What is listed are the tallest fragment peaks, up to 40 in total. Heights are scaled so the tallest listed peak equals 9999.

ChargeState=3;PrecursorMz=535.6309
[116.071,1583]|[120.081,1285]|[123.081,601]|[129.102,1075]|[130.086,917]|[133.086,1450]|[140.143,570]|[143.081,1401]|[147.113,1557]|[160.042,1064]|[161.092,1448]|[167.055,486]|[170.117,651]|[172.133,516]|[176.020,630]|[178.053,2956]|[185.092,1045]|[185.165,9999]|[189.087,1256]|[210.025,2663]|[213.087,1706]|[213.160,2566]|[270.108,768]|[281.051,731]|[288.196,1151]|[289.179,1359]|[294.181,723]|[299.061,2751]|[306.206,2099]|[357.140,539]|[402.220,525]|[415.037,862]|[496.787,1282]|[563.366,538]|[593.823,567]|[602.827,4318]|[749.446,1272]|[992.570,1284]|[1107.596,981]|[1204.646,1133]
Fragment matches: 185.17 a2; 602.83 y10++; 213.16 b2; 213.09 int. PD; 147.11 y1; 161.09 int. ST-CO; 120.08 imm F; 992.57 y8; 496.79 y8++; 749.45 y5; 189.09 int. ST; 1204.65 y10; 129.10 y1-H2O; 185.09 int. PD-CO; 1107.60 y9; 130.09 y1-NH3; 270.11 int. PDG; 294.18 y2; 593.82 y10-H2O++; 357.14 int. PDGS; 563.37 y4
Interpretation: VLSTPDGSVWRLFK (high, 99%)
Elemental formula: C75H117N19O20; Bonds covered: 8 of 13; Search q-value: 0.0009

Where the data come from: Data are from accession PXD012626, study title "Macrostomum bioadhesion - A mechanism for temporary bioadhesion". Organism: Macrostomum lignano. Sample conditions: strain: DV1; material: adhesive footprints. Proteolytic enzyme: trypsin. Mass spectrometer: Q Exactive. Fragmentation method: HCD.